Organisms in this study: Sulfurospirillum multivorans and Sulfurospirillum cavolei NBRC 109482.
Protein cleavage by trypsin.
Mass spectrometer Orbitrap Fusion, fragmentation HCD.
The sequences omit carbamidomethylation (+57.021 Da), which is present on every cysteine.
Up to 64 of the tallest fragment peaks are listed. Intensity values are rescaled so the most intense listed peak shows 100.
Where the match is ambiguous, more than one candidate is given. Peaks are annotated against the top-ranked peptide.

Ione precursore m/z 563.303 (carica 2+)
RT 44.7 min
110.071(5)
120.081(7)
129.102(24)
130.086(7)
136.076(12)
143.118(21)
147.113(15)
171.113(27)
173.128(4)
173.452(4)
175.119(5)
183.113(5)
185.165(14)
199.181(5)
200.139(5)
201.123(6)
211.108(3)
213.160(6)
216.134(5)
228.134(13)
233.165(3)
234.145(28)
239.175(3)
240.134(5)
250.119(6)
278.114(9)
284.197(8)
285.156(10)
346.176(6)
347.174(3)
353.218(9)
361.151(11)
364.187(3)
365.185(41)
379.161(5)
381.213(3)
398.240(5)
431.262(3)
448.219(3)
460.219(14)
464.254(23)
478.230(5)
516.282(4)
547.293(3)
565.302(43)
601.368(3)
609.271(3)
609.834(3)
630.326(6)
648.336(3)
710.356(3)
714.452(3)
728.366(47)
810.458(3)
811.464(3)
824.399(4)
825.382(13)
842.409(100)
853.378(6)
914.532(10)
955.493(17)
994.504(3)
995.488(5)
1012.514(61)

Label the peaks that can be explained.
m/z 147.113: y1 +K
m/z 234.145: y2 +S
m/z 365.185: y3 +M
m/z 464.254: y4 +V
m/z 565.302: y5 +T
m/z 728.366: y6 +Y
m/z 842.409: y7 +N
m/z 955.493: y8 +I
m/z 1012.514: y9 +G
m/z 171.113: b2 +LG
m/z 284.197: b3 +I
m/z 398.240: b4 +N
m/z 129.102: y1-H2O
m/z 130.086: y1-NH3
m/z 216.134: y2-H2O
m/z 347.174: y3-H2O
m/z 547.293: y5-H2O
m/z 710.356: y6-H2O
m/z 824.399: y7-H2O
m/z 825.382: y7-NH3
m/z 994.504: y9-H2O
m/z 995.488: y9-NH3
m/z 381.213: b4-NH3
m/z 143.118: a2
m/z 173.128: int TV-CO
m/z 183.113: int TV-H2O
m/z 200.139: int IN-CO
m/z 201.123: int TV
m/z 228.134: int IN
m/z 250.119: int NY-CO
m/z 278.114: int NY
m/z 285.156: int GIN
m/z 346.176: int YTV-H2O
m/z 361.151: int NYT-H2O
m/z 364.187: int YTV
m/z 379.161: int NYT
m/z 448.219: int GINY
m/z 478.230: int NYTV
m/z 136.076: immonium Y

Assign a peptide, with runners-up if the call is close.
LGINYTVMSK [secure, 99%]

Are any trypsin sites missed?
None.